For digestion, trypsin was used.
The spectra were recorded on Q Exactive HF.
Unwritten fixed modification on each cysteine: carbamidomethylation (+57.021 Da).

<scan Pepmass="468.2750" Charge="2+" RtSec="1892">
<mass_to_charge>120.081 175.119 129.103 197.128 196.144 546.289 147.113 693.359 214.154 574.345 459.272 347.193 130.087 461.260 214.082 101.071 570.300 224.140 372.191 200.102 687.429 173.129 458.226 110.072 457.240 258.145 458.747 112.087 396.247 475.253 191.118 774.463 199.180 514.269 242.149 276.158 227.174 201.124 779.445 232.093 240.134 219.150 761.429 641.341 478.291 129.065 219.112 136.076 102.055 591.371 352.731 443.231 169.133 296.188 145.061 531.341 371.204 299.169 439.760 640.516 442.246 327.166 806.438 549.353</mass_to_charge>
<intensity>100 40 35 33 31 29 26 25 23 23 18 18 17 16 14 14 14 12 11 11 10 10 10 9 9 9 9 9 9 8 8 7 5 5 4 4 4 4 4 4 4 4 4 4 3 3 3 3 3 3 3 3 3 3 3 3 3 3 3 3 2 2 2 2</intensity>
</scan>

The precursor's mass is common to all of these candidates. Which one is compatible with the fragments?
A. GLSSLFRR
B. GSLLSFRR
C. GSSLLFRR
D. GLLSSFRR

Select C (GSSLLFRR). In terms of matched b and y ions, the counts are 7 for A, 7 for B, 10 for C and 4 for D.

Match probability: 99%
Fragment annotation:
  175.119 y1
  478.291 y3
  591.371 y4
  296.188 y4^2
  352.731 y5^2
  396.247 y6^2
  439.760 y7^2
  145.061 b2
  232.093 b3
  761.429 b7
  461.260 y3-NH3
  574.345 y4-NH3
  687.429 y5-NH3
  774.463 y6-NH3
  214.082 b3-H2O
  327.166 b4-H2O
  459.272 prec-H2O^2
  112.087 imm R-NH3
  120.081 imm F